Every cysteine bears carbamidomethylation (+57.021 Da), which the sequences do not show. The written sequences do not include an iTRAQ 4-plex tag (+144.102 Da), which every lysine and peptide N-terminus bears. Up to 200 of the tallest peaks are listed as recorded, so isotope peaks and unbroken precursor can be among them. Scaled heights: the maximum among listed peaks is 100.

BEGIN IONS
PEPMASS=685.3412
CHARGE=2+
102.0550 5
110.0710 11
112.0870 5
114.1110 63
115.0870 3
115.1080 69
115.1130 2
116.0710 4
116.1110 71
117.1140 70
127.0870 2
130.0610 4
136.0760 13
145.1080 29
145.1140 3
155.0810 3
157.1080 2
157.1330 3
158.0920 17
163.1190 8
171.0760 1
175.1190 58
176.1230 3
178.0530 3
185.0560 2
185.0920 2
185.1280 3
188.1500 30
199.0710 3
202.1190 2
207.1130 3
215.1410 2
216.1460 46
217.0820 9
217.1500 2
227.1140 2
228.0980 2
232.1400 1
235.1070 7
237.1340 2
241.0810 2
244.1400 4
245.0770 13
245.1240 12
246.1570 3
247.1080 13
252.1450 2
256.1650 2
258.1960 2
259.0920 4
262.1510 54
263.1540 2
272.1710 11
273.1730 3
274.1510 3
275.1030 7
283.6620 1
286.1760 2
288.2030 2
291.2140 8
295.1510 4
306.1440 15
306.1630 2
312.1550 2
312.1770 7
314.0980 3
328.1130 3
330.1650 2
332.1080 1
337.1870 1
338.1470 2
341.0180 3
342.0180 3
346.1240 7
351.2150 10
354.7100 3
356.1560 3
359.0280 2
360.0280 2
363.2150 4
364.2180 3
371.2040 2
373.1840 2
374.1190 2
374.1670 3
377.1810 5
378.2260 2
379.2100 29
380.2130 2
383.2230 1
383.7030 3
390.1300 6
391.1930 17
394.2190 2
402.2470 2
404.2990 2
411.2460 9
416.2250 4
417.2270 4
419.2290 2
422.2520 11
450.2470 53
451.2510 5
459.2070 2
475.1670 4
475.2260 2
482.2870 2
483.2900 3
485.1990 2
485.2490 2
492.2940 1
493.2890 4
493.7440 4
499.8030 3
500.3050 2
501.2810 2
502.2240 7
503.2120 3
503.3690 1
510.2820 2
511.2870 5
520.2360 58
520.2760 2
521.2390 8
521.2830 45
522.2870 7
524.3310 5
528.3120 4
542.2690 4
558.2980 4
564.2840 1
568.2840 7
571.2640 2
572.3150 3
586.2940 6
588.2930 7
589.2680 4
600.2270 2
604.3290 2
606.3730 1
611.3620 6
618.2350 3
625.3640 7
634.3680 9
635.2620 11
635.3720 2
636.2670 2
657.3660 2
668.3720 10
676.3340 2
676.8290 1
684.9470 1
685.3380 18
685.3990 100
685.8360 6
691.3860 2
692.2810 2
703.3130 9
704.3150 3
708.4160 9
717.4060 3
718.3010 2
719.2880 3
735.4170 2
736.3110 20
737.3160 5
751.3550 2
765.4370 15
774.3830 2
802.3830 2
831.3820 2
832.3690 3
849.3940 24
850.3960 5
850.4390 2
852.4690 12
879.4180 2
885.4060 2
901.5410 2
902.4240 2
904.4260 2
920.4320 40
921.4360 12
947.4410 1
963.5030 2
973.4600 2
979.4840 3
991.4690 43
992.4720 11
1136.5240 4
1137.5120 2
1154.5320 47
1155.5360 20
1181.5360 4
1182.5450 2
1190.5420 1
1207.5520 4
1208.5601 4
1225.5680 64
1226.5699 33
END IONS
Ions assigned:
y1 +R: 175.1190
y2 +S: 262.1510
y3 +E: 391.1930
y4 +E: 520.2360
y5 +D: 635.2620
y6 +T: 736.3110
y7 +L: 849.3940
y8 +A: 920.4320
y9 +A: 991.4690
y10 +Y: 1154.5320
b1 +A: 216.1460
b2 +Y: 379.2100
b3 +A: 450.2470
b4 +A: 521.2830
b5 +L: 634.3680
b6 +T: 735.4170
b7 +D: 850.4390
b8 +E: 979.4840
y1-H2O: 157.1080
y1-NH3: 158.0920
y2-H2O: 244.1400
y2-NH3: 245.1240
y3-H2O: 373.1840
y3-NH3: 374.1670
y4-H2O: 502.2240
y4-NH3: 503.2120
y5-NH3: 618.2350
y6-H2O: 718.3010
y6-NH3: 719.2880
y7-H2O: 831.3820
y7-NH3: 832.3690
y8-H2O: 902.4240
y9-H2O: 973.4600
y10-H2O: 1136.5240
y10-NH3: 1137.5120
b6-H2O: 717.4060
a1: 188.1500
a2: 351.2150
a3: 422.2520
a4: 493.2890
a5: 606.3730
p-H2O 2+: 676.3340
p 2+: 685.3380
int AL-CO: 157.1330
int AL: 185.1280
int TD-H2O: 199.0710
int YA-CO: 207.1130
int LT: 215.1410
int TD: 217.0820
int YA: 235.1070
int EE-H2O: 241.0810
int DE: 245.0770
int AAL: 256.1650
int EE: 259.0920
int ALT: 286.1760
int YAA: 306.1440
int LTD-H2O: 312.1550
int TDE-H2O: 328.1130
int LTD: 330.1650
int TDE: 346.1240
int DEE: 374.1190
int YAAL: 419.2290
int LTDE: 459.2070
int TDEE: 475.1670
imm. E: 102.0550
imm. R-NH3: 112.0870
imm. Y: 136.0760
cleaved tag: 145.1080
tag reporter: 114.1110
tag reporter: 115.1080
tag reporter: 115.1130
tag reporter: 116.1110
tag reporter: 117.1140
y1 isotope: 176.1230
b1 isotope: 217.1500
y2 isotope: 263.1540
b2 isotope: 380.2130
b3 isotope: 451.2510
y4 isotope: 521.2390
b4 isotope: 522.2870
b5 isotope: 635.3720
y5 isotope: 636.2670
p 2+ isotope: 685.8360
y6 isotope: 737.3160
y7 isotope: 850.3960
y8 isotope: 921.4360
y9 isotope: 992.4720
y10 isotope: 1155.5360
Rank 1: AYAALTDEESR
Estimated confidence: confident, 99%
Molecular formula: C55[13C]3H92N15[15N]O22
Share of listed intensity explained: 68%
Bond coverage: 10 of 10
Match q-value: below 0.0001
Neutral mass: 1368.668 Da
Residues whose order the peaks leave open: none

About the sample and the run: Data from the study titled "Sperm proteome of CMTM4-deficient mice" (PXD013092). The sample was sourced from Mus musculus. Experimental condition: material: sperm; itraq mix: Cmtm4 knockout and wild type. Proteins were proteolysed with trypsin. The peptides were measured on Q Exactive.